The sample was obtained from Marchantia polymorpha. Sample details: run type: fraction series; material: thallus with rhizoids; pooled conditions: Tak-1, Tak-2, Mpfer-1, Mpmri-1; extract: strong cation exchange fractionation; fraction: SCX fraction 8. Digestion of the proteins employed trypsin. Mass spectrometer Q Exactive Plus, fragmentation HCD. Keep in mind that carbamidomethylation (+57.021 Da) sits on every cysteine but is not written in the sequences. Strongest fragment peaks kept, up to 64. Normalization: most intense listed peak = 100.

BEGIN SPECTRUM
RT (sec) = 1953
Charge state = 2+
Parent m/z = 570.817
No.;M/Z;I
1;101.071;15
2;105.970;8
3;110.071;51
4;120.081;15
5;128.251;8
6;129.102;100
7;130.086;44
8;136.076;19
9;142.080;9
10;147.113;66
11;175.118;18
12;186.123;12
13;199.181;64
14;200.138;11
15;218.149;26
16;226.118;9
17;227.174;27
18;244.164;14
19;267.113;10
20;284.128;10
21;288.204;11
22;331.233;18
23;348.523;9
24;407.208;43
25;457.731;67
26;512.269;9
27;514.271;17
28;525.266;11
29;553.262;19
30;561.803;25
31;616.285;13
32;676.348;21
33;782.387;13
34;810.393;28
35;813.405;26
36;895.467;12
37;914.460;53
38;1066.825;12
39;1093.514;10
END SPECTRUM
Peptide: LLTHETDIAK, 99%
Modifications: none
Molecular formula: C50H85N13O17
Monoisotopic mass: 1139.6186 Da
Intensity explained: 72%
Bonds covered: 7 of 9
Precursor neutral mass: 1139.619 Da
Residues whose order the peaks leave open: E5-D7
Assignments:
147.11  y1
218.15  y2
331.23  y3
676.35  y6
813.41  y7
407.21  y7(2+)
914.46  y8
457.73  y8(2+)
514.27  y9(2+)
227.17  b2
810.39  b7
129.10  y1-18
130.09  y1-17
200.14  y2-18
199.18  a2
561.80  prec-18(2+)
110.07  imm. H